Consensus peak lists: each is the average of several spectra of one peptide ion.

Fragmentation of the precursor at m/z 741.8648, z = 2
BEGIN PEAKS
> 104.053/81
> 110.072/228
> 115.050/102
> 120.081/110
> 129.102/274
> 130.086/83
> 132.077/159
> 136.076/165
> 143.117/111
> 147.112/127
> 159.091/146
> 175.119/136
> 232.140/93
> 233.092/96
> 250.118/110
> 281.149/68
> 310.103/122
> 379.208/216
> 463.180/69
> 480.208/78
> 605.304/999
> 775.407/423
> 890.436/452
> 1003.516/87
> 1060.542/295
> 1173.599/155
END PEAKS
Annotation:
175.119	y1 +R
232.140	y2 +G
379.208	y3 +F
605.304	y5 +PE
775.407	y7 +GI
890.436	y8 +D
1003.516	y9 +I
1060.542	y10 +G
310.103	b2 +NY[Dioxidation]
480.208	b4 +LG
463.180	b4-NH3
120.081	immonium F
136.076	immonium Y
Best match: NY[Dioxidation]LGIDGIPEFGR
Reliability: likely, 80%
Other possibilities: NY[Dioxidation]LGIDGLPEFGR (long shot, 15%)

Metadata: Organism(s): Escherichia coli. These are HCD spectra.